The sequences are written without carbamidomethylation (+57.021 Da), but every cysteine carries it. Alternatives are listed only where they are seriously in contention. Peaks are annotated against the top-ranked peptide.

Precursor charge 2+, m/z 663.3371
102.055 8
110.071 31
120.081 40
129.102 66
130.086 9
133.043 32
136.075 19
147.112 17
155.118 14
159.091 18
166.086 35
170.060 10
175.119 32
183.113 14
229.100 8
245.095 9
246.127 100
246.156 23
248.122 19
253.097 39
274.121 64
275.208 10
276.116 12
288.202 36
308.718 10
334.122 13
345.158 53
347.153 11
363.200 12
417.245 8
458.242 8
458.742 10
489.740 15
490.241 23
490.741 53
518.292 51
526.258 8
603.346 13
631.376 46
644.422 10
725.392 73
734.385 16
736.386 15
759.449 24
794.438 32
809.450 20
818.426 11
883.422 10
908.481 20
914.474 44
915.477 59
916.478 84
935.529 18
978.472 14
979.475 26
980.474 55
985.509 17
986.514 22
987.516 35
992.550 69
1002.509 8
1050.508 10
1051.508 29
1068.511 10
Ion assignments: 159.091 -> immonium W | 175.119 -> y(1) | 246.156 -> y(2) | 334.122 -> b(2) | 363.200 -> y(7)^2 | 725.392 -> y(7) | 935.529 -> y(9) | 992.550 -> y(10)
Peptide call: WM[+15.9949]GPIPPAVN[+0.9840]AR
Confidence: 50%
Not ruled out: W[+15.9949]MGPIPPAVN[+0.9840]AR, 10%

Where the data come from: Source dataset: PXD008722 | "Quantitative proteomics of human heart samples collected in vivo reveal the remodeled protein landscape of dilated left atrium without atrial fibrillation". Species: Homo sapiens. Conditions of this sample: material: right atrium biopsy; clinical group: mitral valve regurgitation; fraction: 2. The protease used was trypsin. Precursors were fragmented using HCD; instrument: Q Exactive.